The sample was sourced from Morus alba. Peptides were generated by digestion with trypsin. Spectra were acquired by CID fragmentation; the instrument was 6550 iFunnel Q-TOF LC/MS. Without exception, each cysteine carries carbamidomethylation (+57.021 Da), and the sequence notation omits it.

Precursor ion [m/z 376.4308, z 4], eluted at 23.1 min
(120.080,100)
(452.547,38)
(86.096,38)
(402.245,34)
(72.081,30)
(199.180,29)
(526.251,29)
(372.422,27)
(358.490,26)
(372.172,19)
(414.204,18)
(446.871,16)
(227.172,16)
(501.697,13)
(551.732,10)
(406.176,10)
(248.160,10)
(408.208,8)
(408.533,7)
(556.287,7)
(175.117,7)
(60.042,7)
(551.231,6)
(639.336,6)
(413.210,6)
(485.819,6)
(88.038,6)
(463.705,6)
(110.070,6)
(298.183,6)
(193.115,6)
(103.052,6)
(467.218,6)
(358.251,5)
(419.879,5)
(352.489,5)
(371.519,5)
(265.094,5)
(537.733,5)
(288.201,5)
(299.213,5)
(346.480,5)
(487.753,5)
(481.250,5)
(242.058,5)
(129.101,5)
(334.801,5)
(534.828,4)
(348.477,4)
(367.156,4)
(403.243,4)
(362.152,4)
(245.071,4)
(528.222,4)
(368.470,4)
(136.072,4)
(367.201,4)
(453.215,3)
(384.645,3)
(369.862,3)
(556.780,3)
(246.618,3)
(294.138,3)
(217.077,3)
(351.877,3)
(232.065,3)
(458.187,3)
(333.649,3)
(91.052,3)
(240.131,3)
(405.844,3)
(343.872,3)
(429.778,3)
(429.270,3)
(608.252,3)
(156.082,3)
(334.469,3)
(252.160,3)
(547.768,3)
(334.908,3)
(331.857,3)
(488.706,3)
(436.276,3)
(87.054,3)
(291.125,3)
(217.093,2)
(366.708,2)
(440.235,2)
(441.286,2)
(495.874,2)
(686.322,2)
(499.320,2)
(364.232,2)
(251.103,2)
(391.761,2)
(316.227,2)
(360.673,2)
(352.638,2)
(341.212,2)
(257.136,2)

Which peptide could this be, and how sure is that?
1. FDEHDRDSVNLR (confident)

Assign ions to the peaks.
Imm-V	72.08
Imm-L/I	86.10
Imm-N	87.05
Imm-D	88.04
Imm-H	110.07
Imm-F	120.08
y(1)	175.12
y(3)-NH3²⁺	193.12
y(2)	288.20
b(8)³⁺	334.80
precursor-NH3⁴⁺	372.17
precursor-NH3⁴⁺+i	372.42
y(3)	402.25
y(10)³⁺	414.20
y(11)³⁺	452.55
b(7)²⁺	458.19
y(8)²⁺	487.75
b(8)²⁺	501.70
y(9)-NH3²⁺	547.77
b(9)²⁺	551.23
y(9)²⁺	556.29
b(10)²⁺	608.25

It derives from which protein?
RRM domain-containing protein (L484_011845, W9S9U8, Morus notabilis), residues 209 to 220.

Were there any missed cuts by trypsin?
The missed-cleavage count is 1, with no cut after R6.

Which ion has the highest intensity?
m/z 120.080 is identified as Imm-F, representing the immonium ion of phenylalanine.